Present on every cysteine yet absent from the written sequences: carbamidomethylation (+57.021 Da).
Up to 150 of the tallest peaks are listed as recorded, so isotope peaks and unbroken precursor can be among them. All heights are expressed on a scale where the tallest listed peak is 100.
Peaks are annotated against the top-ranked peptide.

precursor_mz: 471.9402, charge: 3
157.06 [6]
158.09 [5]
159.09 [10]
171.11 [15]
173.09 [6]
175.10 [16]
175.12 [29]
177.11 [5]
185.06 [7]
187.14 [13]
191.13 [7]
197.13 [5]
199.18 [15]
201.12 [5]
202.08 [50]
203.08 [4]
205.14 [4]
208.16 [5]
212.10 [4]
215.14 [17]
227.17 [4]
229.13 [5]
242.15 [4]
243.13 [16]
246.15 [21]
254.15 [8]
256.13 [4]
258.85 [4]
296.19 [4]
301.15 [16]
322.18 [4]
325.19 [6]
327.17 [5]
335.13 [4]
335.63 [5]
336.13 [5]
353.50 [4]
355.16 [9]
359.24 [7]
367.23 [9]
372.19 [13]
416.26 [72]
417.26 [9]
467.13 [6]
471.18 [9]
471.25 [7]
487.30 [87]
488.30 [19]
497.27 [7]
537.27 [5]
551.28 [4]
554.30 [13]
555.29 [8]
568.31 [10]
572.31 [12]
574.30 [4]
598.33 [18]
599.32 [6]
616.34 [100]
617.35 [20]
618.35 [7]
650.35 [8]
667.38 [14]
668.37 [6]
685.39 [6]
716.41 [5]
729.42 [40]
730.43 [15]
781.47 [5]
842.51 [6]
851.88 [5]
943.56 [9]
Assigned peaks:
- y1-NH3, 158.09
- internal-VA, 171.11
- y1, 175.12
- b2-NH3, 185.06
- internal-TL-CO, 187.14
- internal-TL-H2O, 197.13
- internal-LL-CO, 199.18
- internal-VT, 201.12
- b2, 202.08
- b2 isotope, 203.08
- internal-TL, 215.14
- internal-LL, 227.17
- y2-NH3, 229.13
- internal-LE, 243.13
- y2, 246.15
- b3, 301.15
- b4-NH3, 355.16
- y3, 359.24
- b4, 372.19
- y4, 416.26
- y4 isotope, 417.26
- y5, 487.30
- y5 isotope, 488.30
- b6-H2O, 554.30
- b6, 572.31
- y6-H2O, 598.33
- y6, 616.34
- y6 isotope, 617.35
- y6 2nd isotope, 618.35
- b7-H2O, 667.38
- b7-NH3, 668.37
- b7, 685.39
- y7, 729.42
- y7 isotope, 730.43
- y8, 842.51
- y9, 943.56
Putative IDs:
  SNVAVTLLEAGLAR	99%
Mods: none | Monoisotopic mass: 1412.7987 Da | Precursor mass error: +0.0 ppm | Matched intensity: 76% | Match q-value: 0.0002

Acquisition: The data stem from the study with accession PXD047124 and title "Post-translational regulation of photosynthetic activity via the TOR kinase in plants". Sample organism: Nicotiana benthamiana. Agroinfiltrated leaves; biotin-labelled proteins enriched on streptavidin beads, or GFP-fusions immunoprecipitated with anti-GFP nanobody beads; on-bead or S-trap trypsin digestion; C18 nanoLC, Q Exactive Plus positive mode, top-10 DDA. Sample conditions: material: leaf; treatment: biotin labelling; time: 2 h; extract: streptavidin enrichment of biotinylated proteins. Proteolysis was carried out with trypsin. The experiment used HCD for fragmentation.